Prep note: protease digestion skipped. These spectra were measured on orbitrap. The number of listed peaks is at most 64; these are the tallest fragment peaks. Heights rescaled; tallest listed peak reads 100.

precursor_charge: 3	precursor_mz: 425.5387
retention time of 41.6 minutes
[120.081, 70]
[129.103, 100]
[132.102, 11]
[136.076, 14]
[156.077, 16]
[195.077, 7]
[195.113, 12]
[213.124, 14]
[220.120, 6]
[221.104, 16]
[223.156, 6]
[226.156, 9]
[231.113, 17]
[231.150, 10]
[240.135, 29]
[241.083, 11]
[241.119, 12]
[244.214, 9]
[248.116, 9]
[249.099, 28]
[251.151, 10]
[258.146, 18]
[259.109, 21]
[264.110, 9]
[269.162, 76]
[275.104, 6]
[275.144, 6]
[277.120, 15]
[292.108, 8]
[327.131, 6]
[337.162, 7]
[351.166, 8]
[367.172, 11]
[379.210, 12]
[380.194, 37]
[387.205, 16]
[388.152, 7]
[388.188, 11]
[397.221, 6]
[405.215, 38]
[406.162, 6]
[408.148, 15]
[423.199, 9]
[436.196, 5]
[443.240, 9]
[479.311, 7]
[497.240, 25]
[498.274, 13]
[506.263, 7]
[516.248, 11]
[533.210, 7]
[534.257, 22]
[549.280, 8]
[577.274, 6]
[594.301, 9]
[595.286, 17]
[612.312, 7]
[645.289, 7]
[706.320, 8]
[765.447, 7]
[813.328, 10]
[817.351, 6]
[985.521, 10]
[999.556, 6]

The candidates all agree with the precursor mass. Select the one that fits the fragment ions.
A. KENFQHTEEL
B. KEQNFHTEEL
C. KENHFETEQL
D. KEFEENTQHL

The answer is KEFEENTQHL, option D. The number of matched b and y ions is 2 for A, 3 for B, 2 for C and 8 for D.

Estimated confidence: 99%
Assigned peaks: 132.102 (y1 +L); 269.162 (y2 +H); 397.221 (y3 +Q); 498.274 (y4 +T); 612.312 (y5 +N); 258.146 (b2 +KE); 405.215 (b3 +F); 534.257 (b4 +E); 251.151 (y2-H2O); 379.210 (y3-H2O); 380.194 (y3-NH3); 594.301 (y5-H2O); 595.286 (y5-NH3); 240.135 (b2-H2O); 241.119 (b2-NH3); 387.205 (b3-H2O); 388.188 (b3-NH3); 516.248 (b4-H2O); 645.289 (b5-H2O); 506.263 (a4); 259.109 (int. EF-H2O); 277.120 (int. EF); 367.172 (int. TQH); 388.152 (int. EFE-H2O); 406.162 (int. EFE); 120.081 (F immonium)